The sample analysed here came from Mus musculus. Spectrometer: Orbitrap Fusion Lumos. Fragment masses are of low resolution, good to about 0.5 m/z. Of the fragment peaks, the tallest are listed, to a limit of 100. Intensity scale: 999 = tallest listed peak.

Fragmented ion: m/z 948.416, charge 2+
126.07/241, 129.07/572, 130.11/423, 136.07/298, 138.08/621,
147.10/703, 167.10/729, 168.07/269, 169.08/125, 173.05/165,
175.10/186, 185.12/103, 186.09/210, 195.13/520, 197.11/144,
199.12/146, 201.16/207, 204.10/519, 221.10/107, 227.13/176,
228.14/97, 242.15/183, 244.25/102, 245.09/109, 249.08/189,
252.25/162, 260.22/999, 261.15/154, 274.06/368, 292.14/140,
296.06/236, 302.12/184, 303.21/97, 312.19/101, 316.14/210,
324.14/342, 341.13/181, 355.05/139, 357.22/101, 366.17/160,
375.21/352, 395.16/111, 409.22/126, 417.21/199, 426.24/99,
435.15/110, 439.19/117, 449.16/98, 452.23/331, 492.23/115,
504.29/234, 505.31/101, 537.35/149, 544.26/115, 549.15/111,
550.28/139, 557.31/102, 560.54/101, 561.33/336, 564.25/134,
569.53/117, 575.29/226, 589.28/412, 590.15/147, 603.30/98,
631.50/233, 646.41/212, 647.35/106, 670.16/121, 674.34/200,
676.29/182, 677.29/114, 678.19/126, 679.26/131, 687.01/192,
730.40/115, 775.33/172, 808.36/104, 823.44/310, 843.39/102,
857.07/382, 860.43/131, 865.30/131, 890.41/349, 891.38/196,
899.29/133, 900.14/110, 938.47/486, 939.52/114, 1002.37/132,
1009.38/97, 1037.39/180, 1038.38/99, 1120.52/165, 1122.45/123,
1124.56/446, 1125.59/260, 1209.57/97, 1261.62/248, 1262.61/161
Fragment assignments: y1 (147.10) | y2 (260.22) | y3 (375.21) | y4 (504.29) | y5 (575.29) | y6 (676.29) | y7 (823.44) | y8 (938.47) | y9 (1124.56) | y10 (1261.62) | y10(2+) (631.50) | y13(2+) (808.36) | y1-H2O (129.07) | y3-H2O (357.22) | y5-H2O (557.31) | b4-H3PO4 (409.22) | b6-H3PO4 (674.34) | b7-H3PO4 (860.43) | b9-H3PO4 (1122.45) | b5-H3PO4 or b8(2+) (537.35) | y4 M+1 (505.31) | y9 M+1 (1125.59) | y10 M+1 (1262.61)
Match: IS[Phospho]PEQHWDFTAEDLK (confidence 99%)
Molecular formula: C82H119N20O30P
Matched intensity: 31%
Backbone bonds with an ion: 11 of 14
Source protein: Dual specificity mitogen-activated protein kinase kinase 4 (Map2k4, P47809)
Taxon: Mus musculus
Observed mass: 1894.817 Da
Residues whose order the peaks leave open: I1-S2, P3-Q5